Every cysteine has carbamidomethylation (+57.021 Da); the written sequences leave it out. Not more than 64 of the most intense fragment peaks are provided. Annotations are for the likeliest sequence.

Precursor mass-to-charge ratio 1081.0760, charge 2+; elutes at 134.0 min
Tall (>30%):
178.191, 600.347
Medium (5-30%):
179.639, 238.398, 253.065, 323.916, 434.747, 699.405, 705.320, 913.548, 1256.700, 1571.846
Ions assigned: y6 = 600.35 | y7 = 699.41 | y9 = 913.55 | y12 = 1256.70
Candidate peptides:
* LSNYLTNVDDITLVPGTLGR: low

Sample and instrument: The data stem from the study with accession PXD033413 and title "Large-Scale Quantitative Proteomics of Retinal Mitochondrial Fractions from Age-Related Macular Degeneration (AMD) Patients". This sample is of Homo sapiens origin. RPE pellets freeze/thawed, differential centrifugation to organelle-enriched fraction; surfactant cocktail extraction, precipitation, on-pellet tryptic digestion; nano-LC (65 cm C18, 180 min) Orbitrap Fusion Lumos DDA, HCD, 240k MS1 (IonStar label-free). Sample conditions: material: retinal pigment epithelium, organelle-enriched fraction; clinical group: early AMD (Minnesota Grading System stage 2). Digestion protease: trypsin. For these measurements the instrument was Orbitrap Fusion Lumos.